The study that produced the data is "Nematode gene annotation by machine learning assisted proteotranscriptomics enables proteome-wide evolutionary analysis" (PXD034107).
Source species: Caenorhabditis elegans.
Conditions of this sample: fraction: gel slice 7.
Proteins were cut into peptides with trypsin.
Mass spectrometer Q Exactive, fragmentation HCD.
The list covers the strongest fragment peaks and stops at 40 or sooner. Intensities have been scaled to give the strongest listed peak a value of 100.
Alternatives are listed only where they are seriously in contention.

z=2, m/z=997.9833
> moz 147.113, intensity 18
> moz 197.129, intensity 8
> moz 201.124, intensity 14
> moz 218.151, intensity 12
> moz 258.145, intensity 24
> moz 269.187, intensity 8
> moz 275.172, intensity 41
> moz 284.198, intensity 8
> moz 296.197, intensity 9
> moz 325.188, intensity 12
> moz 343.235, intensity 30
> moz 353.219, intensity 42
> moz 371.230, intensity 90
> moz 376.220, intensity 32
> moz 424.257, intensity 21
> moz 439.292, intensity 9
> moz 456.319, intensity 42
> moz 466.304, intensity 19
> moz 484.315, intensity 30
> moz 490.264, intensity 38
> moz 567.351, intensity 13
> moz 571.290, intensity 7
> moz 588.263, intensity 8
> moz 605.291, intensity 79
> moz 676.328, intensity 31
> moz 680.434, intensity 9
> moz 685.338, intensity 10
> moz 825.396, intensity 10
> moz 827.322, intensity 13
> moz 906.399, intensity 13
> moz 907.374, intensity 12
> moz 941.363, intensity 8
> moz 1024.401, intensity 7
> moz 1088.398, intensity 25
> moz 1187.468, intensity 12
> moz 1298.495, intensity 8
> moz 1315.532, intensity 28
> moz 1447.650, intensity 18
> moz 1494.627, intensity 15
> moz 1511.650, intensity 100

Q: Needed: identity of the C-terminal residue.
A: It is lysine (K).

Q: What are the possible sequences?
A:
  ISLGLPVGAVM(+15.99)NC(+47.98)ADNTGAK - highly likely

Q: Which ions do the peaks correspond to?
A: y1 = 147.113; y2 = 218.151; y3 = 275.172; y4 = 376.220; y5 = 490.264; y6 = 605.291; y7 = 676.328; y8 = 827.322; y9 = 941.363; y10 = 1088.398; y11 = 1187.468; y13 = 1315.532; y15 = 1511.650; b2 = 201.124; b4 = 371.230; b5 = 484.315; b7 = 680.434; y3-NH3 = 258.145; y6-NH3 = 588.263; y10-CH4SO = 1024.401; y13-NH3 = 1298.495; y15-CH4SO = 1447.650; y15-NH3 = 1494.627; b3-H2O = 296.197; b4-H2O = 353.219; b5-H2O = 466.304; a4 = 343.235; a5 = 456.319; int. PV = 197.129; int. LGL = 284.198; int. PVGA = 325.188; int. PVGAV = 424.257; int. PVGAVM(+15.99) = 571.290